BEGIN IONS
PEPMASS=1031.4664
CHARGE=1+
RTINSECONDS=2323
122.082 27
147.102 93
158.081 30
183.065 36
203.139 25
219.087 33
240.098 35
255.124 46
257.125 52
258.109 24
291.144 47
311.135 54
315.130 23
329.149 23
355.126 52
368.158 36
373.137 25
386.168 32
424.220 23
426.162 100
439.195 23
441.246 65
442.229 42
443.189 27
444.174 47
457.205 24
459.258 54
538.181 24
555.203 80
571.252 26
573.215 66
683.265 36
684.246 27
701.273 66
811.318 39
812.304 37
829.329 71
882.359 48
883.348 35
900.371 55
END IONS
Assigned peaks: {"y_2": 203.139, "internal EQ-H2O": 240.098, "internal QQ": 257.125, "internal EQ": 258.109, "internal ENA": 315.130, "internal EQQ-H2O": 368.158, "b_3": 373.137, "internal EQQ": 386.168, "b_4-H2O": 426.162, "y_4-H2O": 441.246, "y_4-NH3": 442.229, "internal NAEQ": 443.189, "b_4": 444.174, "internal AEQQ": 457.205, "y_4": 459.258, "b_5-H2O": 555.203, "b_5": 573.215, "b_6-H2O": 683.265, "b_6-NH3": 684.246, "b_6": 701.273, "b_7-H2O": 811.318, "b_7-NH3": 812.304, "b_7": 829.329, "b_8-H2O": 882.359, "b_8-NH3": 883.348, "b_8": 900.371}
Peptide call: EENAEQQAL - 99%
PTMs: none; Formula: C41H66N12O19; Monoisotopic mass: 1030.4567 Da; Precursor error: +2.3 ppm; Matched intensity: 68%; Bonds covered: 6 of 8; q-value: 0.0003; Protein: Structural maintenance of chromosomes protein 3 (SMC3, Q9UQE7); Protein positions: 475-483; Taxon: Homo sapiens; Observed mass: 1030.459 Da; Stretches of unproven order: E1-N3

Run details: Sample source (organism): Homo sapiens. Recorded for this sample: strain: HMy2.C1R transfected with HLA-B*40:02; material: B lymphoblastoid cells; extract: HLA class I-bound peptides (W6/32 immunoaffinity, acid elution). Peptides analyzed as is, no protease digest. Tandem mass spectra were obtained on Q Exactive by means of HCD fragmentation.